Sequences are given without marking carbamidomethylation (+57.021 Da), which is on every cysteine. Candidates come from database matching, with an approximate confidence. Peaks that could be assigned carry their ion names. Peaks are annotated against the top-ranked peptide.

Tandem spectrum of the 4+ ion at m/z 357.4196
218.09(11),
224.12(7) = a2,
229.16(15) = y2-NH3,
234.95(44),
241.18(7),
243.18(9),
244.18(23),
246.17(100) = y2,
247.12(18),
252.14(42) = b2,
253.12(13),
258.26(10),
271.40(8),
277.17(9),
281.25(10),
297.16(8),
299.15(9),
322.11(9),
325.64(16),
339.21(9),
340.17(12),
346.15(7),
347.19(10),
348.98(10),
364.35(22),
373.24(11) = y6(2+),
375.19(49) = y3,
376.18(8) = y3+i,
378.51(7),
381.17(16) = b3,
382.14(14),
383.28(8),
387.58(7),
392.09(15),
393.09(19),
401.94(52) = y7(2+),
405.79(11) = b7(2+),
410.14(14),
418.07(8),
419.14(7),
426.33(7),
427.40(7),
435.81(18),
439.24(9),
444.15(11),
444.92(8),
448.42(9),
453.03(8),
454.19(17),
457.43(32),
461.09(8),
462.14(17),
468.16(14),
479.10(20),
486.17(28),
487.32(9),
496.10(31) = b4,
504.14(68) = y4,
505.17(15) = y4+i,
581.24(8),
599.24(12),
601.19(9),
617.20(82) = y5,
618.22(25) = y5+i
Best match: NHEDEGKLEEAR
Confidence: 0.99
Molecular formula: C57H91N19O24
Calculated monoisotopic mass: 1425.6484 Da
Mass error: +0.6 ppm
Cleavages seen: 9 of 11
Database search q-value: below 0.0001
From protein: Serine hydroxymethyltransferase (glyA, P39148)
Protein positions: 386-397
Taxon: Bacillus subtilis
Measured neutral mass: 1425.649 Da
Residues the ladder does not order: N1-H2, A11-R12

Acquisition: Origin (species): Bacillus subtilis subsp. subtilis NCIB 3610 = ATCC 6051 = DSM 10. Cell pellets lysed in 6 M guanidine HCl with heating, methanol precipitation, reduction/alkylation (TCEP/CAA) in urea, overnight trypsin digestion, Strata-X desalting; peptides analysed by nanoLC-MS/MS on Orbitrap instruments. Experimental condition: strain: NCIB 3610; material: pellicle biofilm cells; time: 32 h. Digestion protease: trypsin. MS/MS fragmentation: HCD. Fragments were measured at unit resolution, so match them within 0.5 m/z.